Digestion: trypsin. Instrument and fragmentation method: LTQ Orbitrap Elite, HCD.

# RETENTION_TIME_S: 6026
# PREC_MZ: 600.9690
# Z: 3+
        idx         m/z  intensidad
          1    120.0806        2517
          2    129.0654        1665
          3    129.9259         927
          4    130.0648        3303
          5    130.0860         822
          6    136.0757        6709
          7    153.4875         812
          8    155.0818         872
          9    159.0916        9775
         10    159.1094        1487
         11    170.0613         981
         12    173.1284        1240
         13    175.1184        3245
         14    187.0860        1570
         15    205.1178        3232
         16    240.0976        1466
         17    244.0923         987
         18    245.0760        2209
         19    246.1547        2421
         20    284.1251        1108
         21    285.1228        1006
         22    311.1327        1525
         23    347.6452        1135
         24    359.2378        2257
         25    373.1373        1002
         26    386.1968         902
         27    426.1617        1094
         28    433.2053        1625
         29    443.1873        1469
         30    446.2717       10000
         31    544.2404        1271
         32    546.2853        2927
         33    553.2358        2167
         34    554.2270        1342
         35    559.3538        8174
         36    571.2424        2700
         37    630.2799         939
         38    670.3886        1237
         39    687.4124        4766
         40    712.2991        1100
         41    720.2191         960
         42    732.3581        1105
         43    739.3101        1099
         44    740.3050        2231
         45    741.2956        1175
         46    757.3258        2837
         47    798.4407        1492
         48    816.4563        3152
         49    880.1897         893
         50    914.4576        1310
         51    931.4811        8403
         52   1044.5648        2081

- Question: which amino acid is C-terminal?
  Arginine [R].

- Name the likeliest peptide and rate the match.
  QAQDQWLDEQLSIAR
Certainty: 99%

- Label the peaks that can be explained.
  - 175.12: y1
- 246.15: y2
- 359.24: y3
- 446.27: y4
- 559.35: y5
- 687.41: y6
- 816.46: y7
- 931.48: y8
- 1044.56: y9
- 443.19: b4
- 571.24: b5
- 757.33: b6
- 670.39: y6-17
- 798.44: y7-18
- 914.46: y8-17
- 311.13: b3-17
- 426.16: b4-17
- 553.24: b5-18
- 739.31: b6-18
- 740.31: b6-17
- 244.09: int. QD
- 245.08: int. DE
- 373.14: int. DEQ
- 544.24: int. WLDE
- 159.09: immonium W

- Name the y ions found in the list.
  y1, y2, y3, y4, y5, y6, y7, y8 and y9.

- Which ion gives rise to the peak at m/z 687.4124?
  m/z 687.4124 is y6: the last 6 residues (QLSIAR), charge 1+.

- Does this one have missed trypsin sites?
  None were missed.